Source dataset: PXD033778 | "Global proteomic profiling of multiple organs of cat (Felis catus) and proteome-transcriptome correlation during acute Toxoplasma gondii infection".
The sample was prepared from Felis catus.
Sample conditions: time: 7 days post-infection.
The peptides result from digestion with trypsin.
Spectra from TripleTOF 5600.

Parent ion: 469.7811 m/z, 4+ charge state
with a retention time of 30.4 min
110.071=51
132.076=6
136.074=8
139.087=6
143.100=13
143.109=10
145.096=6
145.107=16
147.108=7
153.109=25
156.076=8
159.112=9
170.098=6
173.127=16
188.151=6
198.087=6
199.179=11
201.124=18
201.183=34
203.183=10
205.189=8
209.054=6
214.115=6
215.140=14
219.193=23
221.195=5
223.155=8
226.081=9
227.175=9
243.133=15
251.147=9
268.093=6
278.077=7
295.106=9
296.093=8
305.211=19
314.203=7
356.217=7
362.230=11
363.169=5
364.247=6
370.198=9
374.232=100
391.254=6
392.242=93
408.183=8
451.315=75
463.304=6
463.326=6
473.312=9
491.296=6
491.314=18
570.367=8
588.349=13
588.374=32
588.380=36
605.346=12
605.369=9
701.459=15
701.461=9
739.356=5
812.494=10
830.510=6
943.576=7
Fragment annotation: immonium H 110.07 | tag ion 305.21 | internal-LLE 356.22 | a1 364.25 | b1 392.24 | y1 451.32 | a2 463.33 | b2 491.31 | y2-H2O 570.37 | y2 588.38 | b3 605.35 | y3 701.46 | y4-H2O 812.49 | y4 830.51 | y5 943.58
Proposed peptide: (itraq8)-SVNQSLLELHK(itraq8)
Assignment confidence: 99%
Monoisotopic mass: 1875.1039 Da
Precursor error: -4.6 ppm
Share of listed intensity explained: 37%
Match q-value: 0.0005
Protein: Ferritin heavy chain (FTH1, Q2MHN2)
Residues: 110-120